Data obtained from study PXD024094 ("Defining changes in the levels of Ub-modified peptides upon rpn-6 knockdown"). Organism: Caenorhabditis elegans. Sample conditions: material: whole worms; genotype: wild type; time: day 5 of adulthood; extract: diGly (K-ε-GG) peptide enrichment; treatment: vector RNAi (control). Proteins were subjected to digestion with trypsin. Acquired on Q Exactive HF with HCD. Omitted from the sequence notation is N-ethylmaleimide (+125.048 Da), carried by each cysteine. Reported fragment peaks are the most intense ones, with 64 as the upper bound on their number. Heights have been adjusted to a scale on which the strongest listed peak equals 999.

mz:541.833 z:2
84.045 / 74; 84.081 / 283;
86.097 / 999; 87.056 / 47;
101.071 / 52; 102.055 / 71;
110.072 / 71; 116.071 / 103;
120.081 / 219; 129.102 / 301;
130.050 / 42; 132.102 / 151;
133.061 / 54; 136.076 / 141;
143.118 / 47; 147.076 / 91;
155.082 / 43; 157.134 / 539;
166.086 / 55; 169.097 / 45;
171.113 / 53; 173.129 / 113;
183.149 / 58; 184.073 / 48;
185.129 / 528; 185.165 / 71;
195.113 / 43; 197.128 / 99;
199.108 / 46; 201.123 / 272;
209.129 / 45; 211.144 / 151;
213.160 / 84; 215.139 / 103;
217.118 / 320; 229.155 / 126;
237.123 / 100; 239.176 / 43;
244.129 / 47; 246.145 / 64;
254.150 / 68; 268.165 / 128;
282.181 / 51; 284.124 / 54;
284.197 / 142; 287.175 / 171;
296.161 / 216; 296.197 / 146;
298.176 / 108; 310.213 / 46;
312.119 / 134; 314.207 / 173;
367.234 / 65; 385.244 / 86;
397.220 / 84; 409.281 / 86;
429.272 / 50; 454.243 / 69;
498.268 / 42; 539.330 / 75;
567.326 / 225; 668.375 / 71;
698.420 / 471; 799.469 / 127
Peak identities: none
Sequence: no peptide assigned
Neutral mass: 1081.651 Da